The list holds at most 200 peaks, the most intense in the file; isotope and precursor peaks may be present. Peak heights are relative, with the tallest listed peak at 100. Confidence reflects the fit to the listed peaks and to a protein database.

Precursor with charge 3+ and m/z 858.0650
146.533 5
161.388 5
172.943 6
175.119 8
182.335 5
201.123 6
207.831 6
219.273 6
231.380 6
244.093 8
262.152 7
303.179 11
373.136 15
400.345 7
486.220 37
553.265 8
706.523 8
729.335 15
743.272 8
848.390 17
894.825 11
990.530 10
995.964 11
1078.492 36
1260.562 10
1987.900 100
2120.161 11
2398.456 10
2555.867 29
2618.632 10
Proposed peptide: LDQEVPGTTAGPEQATEEWETQR
Match probability: 0.90
Modifications: none; Error: +0.3 ppm; Backbone bonds with an ion: 5 of 22; Residues the ladder does not order: L1-E4, P6-E17, E18-T21
Peak annotations:
y1 175.119
a2 201.123
int(DQ) 244.093
y2 303.179
int(DQE) 373.136
b4 486.220
y6 848.390
y18 1987.900

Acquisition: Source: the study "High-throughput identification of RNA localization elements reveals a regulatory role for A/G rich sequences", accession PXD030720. The analysed material came from Mus musculus. Recorded for this sample: material: RNA pull-down eluate from differentiated neuronal cell lysate; extract: desthiobiotinylated RNA affinity purification. The protein sample was treated with trypsin for digestion. Acquired on Q Exactive HF. The peak lists were processed by MaxQuant, which moves fragments of known charge to their 1+ m/z.